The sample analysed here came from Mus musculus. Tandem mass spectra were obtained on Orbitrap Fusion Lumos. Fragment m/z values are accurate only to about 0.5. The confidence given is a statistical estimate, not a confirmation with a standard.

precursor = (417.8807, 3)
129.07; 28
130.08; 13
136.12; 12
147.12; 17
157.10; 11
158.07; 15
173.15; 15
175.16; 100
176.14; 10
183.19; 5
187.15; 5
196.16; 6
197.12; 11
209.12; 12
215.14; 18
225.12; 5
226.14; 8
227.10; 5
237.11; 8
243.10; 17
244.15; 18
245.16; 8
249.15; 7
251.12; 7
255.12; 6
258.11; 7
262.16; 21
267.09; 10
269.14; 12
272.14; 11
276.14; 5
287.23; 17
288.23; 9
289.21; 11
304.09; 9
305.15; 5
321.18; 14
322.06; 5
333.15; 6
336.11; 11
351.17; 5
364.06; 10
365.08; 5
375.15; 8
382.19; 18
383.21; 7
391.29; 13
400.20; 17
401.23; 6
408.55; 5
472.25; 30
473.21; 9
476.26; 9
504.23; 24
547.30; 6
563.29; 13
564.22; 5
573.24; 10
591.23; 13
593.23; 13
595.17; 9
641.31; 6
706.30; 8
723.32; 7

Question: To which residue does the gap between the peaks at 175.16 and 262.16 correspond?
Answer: The gap amounts to 87.00; the matching residue is serine (S) at residue mass 87.03.

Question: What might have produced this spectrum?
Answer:
1. HVNM(ox)LHIESR (confidence 99%)

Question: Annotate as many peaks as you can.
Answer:
* 175.16 = y1
* 262.16 = y2
* 391.29 = y3
* 196.16 = y3 2+
* 504.23 = y4
* 641.31 = y5
* 321.18 = y5 2+
* 237.11 = b2
* 351.17 = b3
* 157.10 = y1-H2O
* 158.07 = y1-NH3
* 333.15 = b3-H2O
* 209.12 = a2

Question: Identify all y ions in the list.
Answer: y1, y2, y3, y4 and y5.

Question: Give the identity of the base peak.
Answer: m/z 175.16: y1, the last residue (R), charge 1+.